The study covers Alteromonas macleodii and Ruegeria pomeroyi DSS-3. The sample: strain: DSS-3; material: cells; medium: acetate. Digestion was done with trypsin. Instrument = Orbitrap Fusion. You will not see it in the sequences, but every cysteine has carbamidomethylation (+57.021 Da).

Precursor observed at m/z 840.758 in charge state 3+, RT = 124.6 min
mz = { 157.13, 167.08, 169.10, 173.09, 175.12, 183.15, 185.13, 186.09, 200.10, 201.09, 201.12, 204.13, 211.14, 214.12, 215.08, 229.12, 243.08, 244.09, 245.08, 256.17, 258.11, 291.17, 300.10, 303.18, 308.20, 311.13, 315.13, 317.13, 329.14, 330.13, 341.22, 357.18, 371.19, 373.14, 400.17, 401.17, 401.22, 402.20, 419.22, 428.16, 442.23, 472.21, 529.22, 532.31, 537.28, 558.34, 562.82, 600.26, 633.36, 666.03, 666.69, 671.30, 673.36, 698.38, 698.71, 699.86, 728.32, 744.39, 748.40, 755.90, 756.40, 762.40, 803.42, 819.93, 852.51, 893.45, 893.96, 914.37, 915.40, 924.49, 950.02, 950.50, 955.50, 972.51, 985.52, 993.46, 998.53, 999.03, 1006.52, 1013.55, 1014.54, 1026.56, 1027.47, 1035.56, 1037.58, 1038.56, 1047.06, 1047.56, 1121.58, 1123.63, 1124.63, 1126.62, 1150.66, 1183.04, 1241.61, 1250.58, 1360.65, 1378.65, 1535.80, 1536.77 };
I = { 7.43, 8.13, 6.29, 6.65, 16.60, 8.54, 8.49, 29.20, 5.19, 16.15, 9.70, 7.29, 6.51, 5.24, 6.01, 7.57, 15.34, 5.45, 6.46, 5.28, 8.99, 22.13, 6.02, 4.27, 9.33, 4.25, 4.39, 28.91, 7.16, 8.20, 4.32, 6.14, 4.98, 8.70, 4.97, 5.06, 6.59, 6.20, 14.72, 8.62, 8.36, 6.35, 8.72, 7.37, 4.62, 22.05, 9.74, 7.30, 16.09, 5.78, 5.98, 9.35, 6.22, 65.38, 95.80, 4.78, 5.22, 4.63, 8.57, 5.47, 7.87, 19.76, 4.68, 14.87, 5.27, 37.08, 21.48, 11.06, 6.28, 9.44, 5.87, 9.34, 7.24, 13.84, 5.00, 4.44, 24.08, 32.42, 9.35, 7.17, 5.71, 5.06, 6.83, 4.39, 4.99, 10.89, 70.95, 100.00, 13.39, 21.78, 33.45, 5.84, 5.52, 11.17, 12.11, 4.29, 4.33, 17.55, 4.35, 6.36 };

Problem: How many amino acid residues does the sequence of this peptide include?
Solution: The peptide is 24 residues long.

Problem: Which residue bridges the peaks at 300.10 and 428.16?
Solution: The gap amounts to 128.06; the matching residue is glutamine (Q) at residue mass 128.06.

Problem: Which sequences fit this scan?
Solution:
1. (-17.03)-QMGQPPLFQLRPGDEGLDAALAGR, 99%

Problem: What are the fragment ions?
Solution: y20^2 isotope 1047.56, y20^2 1047.06, y19^2 isotope 999.03, internal-MGQ 317.13, y19^2 998.53, y6 558.34, y1 175.12, b2 243.08, y16^2 819.93, y10 972.51, y13 1241.61, y20-NH3^2 1038.56, internal-PPL 308.20, internal-DAA 258.11, b4 428.16, y15^2 isotope 756.40, y7 673.36, internal-GLDA 357.18, b3 300.10, a2 215.08, y18^2 950.02, y15^2 755.90, internal-AAL 256.17, internal-LDAA 371.19, a4 400.17, b9-NH3 993.46, y3 303.18

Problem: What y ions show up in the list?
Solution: y1, y3, y6, y7, y10, y13, y15, y16, y18, y19 and y20.

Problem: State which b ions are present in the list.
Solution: b2, b3 and b4.